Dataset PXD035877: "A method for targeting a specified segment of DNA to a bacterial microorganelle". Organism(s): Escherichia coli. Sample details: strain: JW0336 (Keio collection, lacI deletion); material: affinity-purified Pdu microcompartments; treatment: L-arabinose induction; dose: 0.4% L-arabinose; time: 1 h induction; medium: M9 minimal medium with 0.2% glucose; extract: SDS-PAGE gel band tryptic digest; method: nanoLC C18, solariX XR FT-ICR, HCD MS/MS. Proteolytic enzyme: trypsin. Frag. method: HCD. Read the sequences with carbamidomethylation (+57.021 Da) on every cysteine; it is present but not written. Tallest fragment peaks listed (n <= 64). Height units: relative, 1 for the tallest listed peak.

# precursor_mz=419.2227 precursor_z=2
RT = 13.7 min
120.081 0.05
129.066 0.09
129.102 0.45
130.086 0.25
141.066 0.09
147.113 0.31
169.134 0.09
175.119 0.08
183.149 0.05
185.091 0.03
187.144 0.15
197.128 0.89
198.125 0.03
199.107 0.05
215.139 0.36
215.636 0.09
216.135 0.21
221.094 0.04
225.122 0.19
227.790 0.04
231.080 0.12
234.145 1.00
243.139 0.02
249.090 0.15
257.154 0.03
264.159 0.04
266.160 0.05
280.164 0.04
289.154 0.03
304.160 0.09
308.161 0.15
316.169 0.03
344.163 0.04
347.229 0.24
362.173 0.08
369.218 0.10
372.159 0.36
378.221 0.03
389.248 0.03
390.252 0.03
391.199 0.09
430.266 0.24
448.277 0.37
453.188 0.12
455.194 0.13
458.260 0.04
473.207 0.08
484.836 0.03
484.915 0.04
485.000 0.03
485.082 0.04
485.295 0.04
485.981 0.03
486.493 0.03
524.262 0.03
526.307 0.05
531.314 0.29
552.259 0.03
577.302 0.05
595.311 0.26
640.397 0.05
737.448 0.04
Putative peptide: ELM(+15.99)TISK, 99%
Modified residues: oxidation on M3
Molecular formula: C35H64N8O13S
Theoretical neutral mass: 836.4314 Da
Backbone bonds with an ion: 5 of 6
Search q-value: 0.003
Protein's organism: Escherichia coli
Order not shown by the fragments: E1-L2
Interpreted peaks:
120.081 0.05 (unknown)
129.066 0.09 (unknown)
129.102 0.45 (y1-H2O)
130.086 0.25 (y1-NH3)
141.066 0.09 (unknown)
147.113 0.31 (y1)
169.134 0.09 (unknown)
175.119 0.08 (unknown)
183.149 0.05 (unknown)
185.091 0.03 (unknown)
187.144 0.15 (unknown)
197.128 0.89 (unknown)
198.125 0.03 (unknown)
199.107 0.05 (unknown)
215.139 0.36 (a2)
215.636 0.09 (y4-H2O 2+)
216.135 0.21 (y2-H2O)
221.094 0.04 (int(M(+15.99)T-CO))
225.122 0.19 (b2-H2O)
227.790 0.04 (unknown)
231.080 0.12 (int(M(+15.99)T-H2O))
234.145 1.00 (y2)
243.139 0.02 (unknown)
249.090 0.15 (int(M(+15.99)T))
257.154 0.03 (unknown)
264.159 0.04 (unknown)
266.160 0.05 (unknown)
280.164 0.04 (unknown)
289.154 0.03 (y5-H2O 2+)
304.160 0.09 (unknown)
308.161 0.15 (unknown)
316.169 0.03 (unknown)
344.163 0.04 (unknown)
347.229 0.24 (y3)
362.173 0.08 (a3)
369.218 0.10 (unknown)
372.159 0.36 (b3-H2O)
378.221 0.03 (unknown)
389.248 0.03 (unknown)
390.252 0.03 (unknown)
391.199 0.09 (unknown)
430.266 0.24 (y4-H2O)
448.277 0.37 (y4)
453.188 0.12 (unknown)
455.194 0.13 (unknown)
458.260 0.04 (unknown)
473.207 0.08 (b4-H2O)
484.836 0.03 (unknown)
484.915 0.04 (unknown)
485.000 0.03 (unknown)
485.082 0.04 (unknown)
485.295 0.04 (unknown)
485.981 0.03 (unknown)
486.493 0.03 (unknown)
524.262 0.03 (unknown)
526.307 0.05 (unknown)
531.314 0.29 (y5-CH4SO)
552.259 0.03 (unknown)
577.302 0.05 (y5-H2O)
595.311 0.26 (y5)
640.397 0.05 (unknown)
737.448 0.04 (unknown)